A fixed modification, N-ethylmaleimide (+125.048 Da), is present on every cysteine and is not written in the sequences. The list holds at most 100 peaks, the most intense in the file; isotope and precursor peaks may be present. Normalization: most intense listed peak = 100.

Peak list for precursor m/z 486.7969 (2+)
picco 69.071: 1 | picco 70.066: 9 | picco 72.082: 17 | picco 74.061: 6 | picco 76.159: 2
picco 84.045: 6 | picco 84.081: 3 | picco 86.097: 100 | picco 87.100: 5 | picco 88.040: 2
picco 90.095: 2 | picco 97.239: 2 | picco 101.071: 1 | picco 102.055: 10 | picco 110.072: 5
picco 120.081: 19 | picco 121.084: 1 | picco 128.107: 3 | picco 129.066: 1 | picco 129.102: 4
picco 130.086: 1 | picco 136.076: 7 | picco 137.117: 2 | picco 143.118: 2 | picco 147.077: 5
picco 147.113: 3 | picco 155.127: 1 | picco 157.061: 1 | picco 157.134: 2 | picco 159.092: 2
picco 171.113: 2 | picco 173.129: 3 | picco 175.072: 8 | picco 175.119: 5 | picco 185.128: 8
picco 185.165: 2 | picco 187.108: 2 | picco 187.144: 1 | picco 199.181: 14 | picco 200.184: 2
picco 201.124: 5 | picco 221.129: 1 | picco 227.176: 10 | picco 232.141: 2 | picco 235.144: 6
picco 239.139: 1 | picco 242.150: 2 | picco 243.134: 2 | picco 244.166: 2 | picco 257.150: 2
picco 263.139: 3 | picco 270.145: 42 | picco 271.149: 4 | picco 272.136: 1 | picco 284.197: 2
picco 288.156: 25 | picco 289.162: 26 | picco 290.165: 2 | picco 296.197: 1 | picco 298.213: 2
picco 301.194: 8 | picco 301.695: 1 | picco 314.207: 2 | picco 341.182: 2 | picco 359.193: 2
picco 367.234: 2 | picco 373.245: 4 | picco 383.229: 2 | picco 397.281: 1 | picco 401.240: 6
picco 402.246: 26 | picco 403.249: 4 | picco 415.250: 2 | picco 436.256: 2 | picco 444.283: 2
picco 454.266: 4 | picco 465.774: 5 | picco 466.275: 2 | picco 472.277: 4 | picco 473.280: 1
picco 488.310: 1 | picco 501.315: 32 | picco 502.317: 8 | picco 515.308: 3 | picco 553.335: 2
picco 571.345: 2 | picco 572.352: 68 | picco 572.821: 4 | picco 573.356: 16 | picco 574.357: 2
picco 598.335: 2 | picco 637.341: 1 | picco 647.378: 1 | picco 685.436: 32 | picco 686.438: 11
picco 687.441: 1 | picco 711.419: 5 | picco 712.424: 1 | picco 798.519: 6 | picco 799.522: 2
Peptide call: SSLLAVLGGR
Match confidence: 99%
Mods: none
Calculated monoisotopic mass: 971.5764 Da
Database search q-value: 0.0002
Ion assignments: 175.119 = y1, 232.141 = y2, 289.162 = y3, 402.246 = y4, 501.315 = y5, 572.352 = y6, 685.436 = y7, 798.519 = y8, 175.072 = b2, 288.156 = b3, 401.240 = b4, 472.277 = b5, 571.345 = b6, 272.136 = y3-NH3, 157.061 = b2-H2O, 270.145 = b3-H2O, 383.229 = b4-H2O, 454.266 = b5-H2O, 553.335 = b6-H2O, 147.077 = a2, 373.245 = a4, 444.283 = a5, 143.118 = AV-CO internal, 157.134 = LA-CO internal, 171.113 = AV internal, 173.129 = SL-CO internal, 185.128 = LA internal, 199.181 = LL-CO internal, 201.124 = SL internal, 227.176 = LL internal, 284.197 = LAV internal, 296.197 = SLL-H2O internal, 298.213 = LLA internal, 314.207 = SLL internal, 397.281 = LLAV internal, 72.082 = V immonium, 86.097 = L/I immonium, 87.100 = L/I immonium isotope, 200.184 = LL-CO internal isotope, 271.149 = b3-H2O isotope, 290.165 = y3 isotope, 403.249 = y4 isotope, 473.280 = b5 isotope, 502.317 = y5 isotope, 573.356 = y6 isotope, 574.357 = y6 2nd isotope, 686.438 = y7 isotope, 687.441 = y7 2nd isotope, 799.522 = y8 isotope

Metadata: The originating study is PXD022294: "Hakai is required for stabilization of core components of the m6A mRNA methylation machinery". The sample originates from Drosophila melanogaster. Conditions of this sample: strain: S2R+; material: cells; silac mix: Hakai knockdown (heavy) vs lacZ control knockdown (light), forward. Enzyme: trypsin. Which instrument and fragmentation? Q Exactive Plus and HCD.